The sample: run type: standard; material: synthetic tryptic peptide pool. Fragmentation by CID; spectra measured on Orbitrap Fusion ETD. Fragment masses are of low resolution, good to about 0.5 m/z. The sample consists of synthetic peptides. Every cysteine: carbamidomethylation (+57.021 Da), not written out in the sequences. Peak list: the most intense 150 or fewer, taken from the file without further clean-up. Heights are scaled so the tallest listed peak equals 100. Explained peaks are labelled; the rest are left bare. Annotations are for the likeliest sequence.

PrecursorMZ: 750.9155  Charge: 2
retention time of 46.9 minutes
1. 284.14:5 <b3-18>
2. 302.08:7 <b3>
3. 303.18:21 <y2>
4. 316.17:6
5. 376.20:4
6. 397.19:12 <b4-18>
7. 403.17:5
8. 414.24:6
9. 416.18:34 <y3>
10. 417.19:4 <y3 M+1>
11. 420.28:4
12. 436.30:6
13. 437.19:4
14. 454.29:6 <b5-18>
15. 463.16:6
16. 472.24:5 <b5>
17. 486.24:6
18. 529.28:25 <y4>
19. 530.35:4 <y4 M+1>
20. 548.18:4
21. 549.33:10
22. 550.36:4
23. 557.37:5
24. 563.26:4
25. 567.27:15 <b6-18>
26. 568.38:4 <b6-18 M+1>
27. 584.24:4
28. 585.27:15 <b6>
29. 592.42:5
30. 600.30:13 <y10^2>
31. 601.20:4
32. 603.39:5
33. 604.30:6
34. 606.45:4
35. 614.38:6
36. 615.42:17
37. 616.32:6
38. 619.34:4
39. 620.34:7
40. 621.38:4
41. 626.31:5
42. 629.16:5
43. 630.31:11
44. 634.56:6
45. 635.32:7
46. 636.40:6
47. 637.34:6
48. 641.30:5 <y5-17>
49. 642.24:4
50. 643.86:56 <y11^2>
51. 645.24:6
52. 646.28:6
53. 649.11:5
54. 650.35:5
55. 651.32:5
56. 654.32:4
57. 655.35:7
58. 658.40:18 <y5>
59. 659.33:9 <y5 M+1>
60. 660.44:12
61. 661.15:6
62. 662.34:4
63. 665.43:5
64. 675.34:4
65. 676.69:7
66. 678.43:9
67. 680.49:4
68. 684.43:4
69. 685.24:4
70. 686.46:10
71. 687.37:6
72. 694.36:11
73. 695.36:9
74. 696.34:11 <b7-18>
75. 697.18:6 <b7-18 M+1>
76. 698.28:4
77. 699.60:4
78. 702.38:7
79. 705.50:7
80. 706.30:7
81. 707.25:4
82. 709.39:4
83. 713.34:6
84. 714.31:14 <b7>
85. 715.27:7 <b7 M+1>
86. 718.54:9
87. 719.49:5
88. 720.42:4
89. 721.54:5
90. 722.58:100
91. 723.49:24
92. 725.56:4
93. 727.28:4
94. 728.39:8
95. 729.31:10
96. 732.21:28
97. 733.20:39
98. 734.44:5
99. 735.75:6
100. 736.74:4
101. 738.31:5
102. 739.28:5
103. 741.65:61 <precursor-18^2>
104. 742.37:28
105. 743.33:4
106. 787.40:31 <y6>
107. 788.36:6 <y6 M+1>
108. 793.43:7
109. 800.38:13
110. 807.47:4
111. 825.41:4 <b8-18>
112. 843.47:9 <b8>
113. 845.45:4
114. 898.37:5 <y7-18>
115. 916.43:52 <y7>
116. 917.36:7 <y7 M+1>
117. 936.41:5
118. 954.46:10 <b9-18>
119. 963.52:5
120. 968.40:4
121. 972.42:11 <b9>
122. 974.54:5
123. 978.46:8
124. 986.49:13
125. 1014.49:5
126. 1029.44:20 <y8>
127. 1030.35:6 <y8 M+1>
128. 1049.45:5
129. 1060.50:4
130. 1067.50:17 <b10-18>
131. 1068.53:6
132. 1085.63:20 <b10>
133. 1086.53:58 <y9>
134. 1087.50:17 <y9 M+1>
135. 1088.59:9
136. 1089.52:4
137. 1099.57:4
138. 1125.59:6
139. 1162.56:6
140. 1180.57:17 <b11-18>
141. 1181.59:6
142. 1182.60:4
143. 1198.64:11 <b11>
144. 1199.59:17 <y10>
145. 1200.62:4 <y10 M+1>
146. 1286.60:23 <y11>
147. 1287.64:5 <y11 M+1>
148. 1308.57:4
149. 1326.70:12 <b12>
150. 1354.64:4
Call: TLSLGLEEELLQR
Probability: 0.99
Elemental formula: C65H113N17O23
Precursor error: -2.0 ppm
Bonds covered: 11 of 12
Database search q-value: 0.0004
Peptide ends: one end was not made by the enzyme
Residues the ladder does not order: T1-L2